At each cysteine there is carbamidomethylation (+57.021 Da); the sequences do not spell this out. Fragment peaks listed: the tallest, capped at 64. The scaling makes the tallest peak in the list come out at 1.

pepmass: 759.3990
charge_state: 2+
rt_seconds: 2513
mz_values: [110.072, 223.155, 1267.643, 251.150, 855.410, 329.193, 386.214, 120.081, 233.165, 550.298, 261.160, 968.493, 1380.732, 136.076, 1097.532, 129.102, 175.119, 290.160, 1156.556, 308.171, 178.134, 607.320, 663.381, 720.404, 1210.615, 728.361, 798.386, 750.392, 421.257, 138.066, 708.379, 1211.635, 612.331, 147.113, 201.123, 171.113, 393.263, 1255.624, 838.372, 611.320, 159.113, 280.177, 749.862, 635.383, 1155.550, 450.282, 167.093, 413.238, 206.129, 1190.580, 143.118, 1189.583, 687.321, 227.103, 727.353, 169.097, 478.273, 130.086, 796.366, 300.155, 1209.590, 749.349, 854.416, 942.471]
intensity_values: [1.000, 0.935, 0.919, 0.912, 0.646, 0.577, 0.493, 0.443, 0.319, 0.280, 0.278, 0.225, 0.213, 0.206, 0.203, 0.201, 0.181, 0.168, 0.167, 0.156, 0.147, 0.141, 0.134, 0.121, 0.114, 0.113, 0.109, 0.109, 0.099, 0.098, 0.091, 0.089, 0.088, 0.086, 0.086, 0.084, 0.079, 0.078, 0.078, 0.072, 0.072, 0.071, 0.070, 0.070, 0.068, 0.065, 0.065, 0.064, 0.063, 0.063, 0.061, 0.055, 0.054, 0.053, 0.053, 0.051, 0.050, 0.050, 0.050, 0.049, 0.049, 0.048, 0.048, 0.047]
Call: no reliable match
Observed mass: 1516.783 Da

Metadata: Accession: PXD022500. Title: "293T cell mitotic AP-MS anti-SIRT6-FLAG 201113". The sample comes from Homo sapiens. The proteins were cleaved with trypsin. For these measurements the instrument was Q Exactive HF and fragmentation was done by HCD.